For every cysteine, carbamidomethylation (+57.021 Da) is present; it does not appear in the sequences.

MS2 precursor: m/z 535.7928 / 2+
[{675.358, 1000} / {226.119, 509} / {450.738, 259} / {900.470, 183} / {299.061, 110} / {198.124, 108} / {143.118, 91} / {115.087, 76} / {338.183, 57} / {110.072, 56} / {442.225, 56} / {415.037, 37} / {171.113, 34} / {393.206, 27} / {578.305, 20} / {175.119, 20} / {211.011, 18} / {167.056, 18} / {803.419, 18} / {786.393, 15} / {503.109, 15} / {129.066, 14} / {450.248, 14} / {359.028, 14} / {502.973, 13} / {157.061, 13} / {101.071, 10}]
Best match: AVPQPGAFQR
Match confidence: firm
Calculated mass: 1069.5669 Da; Share of listed intensity explained: 86%; Backbone bonds with an ion: 6 of 9; Protein: Uncharacterized protein C15orf39 (C15orf39, Q6ZRI6); Observed mass: 1069.571 Da; Order not shown by the fragments: A1-V2, G6-A7, F8-Q9
Annotation: 175.119 is y1 +R, 450.248 is y3 +FQ, 578.305 is y5 +GA, 675.358 is y6 +P, 338.183 is y6++, 803.419 is y7 +Q, 900.470 is y8 +P, 450.738 is y8++, 171.113 is b2 +AV, 786.393 is y7-NH3, 442.225 is y8-NH3++, 143.118 is a2, 129.066 is internal GA, 198.124 is internal PQ-CO, 226.119 is internal PQ, 101.071 is immonium Q

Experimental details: The sample derives from Homo sapiens. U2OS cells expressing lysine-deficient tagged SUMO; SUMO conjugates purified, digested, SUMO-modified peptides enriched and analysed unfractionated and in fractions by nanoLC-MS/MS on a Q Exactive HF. Sample details: strain: U2OS; material: cells; method: Q Exactive HF; fraction: F5. Protein cleavage by trypsin. The spectra were recorded with HCD fragmentation.